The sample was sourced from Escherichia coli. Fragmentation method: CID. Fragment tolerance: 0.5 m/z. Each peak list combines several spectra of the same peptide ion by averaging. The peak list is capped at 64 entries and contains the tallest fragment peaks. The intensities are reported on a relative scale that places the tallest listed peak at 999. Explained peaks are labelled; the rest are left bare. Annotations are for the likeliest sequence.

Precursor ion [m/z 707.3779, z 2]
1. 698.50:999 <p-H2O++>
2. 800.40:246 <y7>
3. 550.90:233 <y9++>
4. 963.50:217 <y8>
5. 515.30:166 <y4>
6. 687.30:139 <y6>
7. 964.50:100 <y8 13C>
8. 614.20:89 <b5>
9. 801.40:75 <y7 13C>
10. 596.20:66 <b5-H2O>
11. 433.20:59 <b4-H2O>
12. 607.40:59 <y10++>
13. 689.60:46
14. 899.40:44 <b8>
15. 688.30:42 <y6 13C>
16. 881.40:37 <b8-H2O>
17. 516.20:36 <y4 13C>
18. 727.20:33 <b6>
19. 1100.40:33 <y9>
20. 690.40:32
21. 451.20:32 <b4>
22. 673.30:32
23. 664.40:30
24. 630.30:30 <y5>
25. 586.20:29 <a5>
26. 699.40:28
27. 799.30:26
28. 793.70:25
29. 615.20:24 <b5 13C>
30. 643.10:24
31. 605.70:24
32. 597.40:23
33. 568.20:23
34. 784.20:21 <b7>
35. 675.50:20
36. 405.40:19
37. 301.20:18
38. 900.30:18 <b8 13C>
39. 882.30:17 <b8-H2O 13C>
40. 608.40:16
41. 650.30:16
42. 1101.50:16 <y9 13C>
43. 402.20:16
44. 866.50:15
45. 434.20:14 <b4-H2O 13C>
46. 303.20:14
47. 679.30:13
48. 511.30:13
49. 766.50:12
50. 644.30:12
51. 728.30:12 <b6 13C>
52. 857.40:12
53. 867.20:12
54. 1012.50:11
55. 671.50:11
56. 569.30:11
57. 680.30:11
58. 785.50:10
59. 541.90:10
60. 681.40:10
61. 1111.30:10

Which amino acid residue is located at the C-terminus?
Arginine, symbol R.

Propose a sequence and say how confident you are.
EAIHYIGDLVQR, probability 99%